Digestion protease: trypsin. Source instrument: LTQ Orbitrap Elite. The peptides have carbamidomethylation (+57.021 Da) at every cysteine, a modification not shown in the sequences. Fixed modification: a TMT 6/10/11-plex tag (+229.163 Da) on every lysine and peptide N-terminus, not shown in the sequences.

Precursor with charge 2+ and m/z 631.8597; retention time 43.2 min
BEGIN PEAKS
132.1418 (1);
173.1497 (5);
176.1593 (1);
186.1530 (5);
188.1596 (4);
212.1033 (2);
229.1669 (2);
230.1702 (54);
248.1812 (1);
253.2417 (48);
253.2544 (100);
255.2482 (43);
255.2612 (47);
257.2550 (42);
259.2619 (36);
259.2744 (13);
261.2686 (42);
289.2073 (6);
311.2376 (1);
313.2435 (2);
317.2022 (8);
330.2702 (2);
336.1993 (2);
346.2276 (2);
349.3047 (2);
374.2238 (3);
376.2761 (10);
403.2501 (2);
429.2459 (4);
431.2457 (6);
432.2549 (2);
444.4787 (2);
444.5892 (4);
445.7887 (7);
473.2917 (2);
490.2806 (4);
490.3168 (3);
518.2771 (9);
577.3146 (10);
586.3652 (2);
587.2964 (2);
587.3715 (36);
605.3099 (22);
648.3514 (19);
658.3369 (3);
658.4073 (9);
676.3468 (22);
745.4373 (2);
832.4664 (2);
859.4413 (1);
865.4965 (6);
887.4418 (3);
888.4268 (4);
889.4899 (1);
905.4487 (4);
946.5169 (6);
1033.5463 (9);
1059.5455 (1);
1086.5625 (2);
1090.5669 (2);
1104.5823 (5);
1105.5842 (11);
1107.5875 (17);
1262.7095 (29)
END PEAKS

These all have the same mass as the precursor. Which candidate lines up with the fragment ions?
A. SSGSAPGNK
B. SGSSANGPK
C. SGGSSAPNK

Candidate C. Number of matched b and y ions: 5 for A, 6 for B and 15 for C.

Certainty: firm
Assigned peaks: tag ion 230.1702 | a1 289.2073 | b1 317.2022 | a2 346.2276 | b2 374.2238 | y1 376.2761 | a3 403.2501 | b3 431.2457 | y2-NH3 473.2917 | a4 490.2806 | y2 490.3168 | b4 518.2771 | a5 577.3146 | b5-H2O 587.2964 | y3 587.3715 | b5 605.3099 | a6 648.3514 | b6-H2O 658.3369 | y4 658.4073 | b6 676.3468 | y5 745.4373 | y6 832.4664 | a8 859.4413 | b8 887.4418 | y7 889.4899 | y8 946.5169 | p 1262.7095